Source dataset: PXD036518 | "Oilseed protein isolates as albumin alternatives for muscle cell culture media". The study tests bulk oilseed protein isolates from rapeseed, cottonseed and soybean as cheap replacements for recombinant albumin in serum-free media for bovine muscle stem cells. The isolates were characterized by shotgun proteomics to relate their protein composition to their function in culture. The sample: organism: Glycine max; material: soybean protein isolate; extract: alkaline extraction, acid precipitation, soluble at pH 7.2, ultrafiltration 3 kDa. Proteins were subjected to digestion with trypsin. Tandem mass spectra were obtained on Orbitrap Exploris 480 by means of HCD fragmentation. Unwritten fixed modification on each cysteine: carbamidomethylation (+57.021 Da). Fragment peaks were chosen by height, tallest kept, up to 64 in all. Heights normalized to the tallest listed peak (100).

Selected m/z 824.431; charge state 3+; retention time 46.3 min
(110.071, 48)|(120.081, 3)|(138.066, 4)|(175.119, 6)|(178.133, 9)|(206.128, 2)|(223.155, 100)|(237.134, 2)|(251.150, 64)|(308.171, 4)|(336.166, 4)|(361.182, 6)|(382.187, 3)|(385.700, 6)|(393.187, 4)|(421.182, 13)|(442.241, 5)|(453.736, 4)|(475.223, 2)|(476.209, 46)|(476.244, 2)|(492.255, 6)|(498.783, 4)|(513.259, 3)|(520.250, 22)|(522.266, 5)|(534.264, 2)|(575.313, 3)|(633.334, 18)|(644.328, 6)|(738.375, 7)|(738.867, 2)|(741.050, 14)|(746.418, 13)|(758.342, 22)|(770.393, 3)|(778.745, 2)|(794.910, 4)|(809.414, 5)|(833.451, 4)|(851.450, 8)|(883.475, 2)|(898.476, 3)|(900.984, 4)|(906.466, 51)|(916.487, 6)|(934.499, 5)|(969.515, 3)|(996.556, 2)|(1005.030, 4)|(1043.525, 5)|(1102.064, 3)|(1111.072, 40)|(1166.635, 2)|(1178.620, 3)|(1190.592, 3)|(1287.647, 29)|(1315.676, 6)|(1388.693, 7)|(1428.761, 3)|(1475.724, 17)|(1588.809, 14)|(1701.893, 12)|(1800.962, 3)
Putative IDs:
- HIPDAHVIISTPFHPAYVTAER	almost certain
Modified residues: none
Monoisotopic mass: 2470.2757 Da
Explained intensity: 81%
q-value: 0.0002
Measured neutral mass: 2470.271 Da
Residues whose order the peaks leave open: P3-D4, T19-E21
Fragment annotation: 223.155: a2; 251.150: b2; 906.466: y8; 110.071: imm H; 1111.072: y20(2+); 1287.647: y11; 520.250: internal-PDAHV; 633.334: internal-PDAHVI; 1475.724: y13; 1588.809: y14; 741.050: y20(3+); 421.182: internal-PDAH; 1701.893: y15; 851.450: y15(2+); 1388.693: y12; 738.375: y6; 361.182: y6-NH3(2+); 175.119: y1; 644.328: y11(2+); 385.700: b7(2+); 1043.525: y9; 442.241: b8(2+); 809.414: y7; 522.266: y9(2+); 1005.030: y18(2+); 900.984: y16(2+); 794.910: y14(2+); 336.166: b6(2+); 453.736: y8(2+); 498.783: b9(2+); 308.171: internal-AHV; 770.393: b7; 1800.962: y16; 1428.761: b13; 575.313: y5; 969.515: y17(2+); 120.081: imm F; 1190.592: y10; 1102.064: y20-H2O(2+); 513.259: y9-H2O(2+); 382.187: internal-PFH; 883.475: b8; 996.556: b9; 237.134: internal-HV; 476.244: y4; 534.264: b5; 1166.635: b11-H2O; 778.745: y21(3+)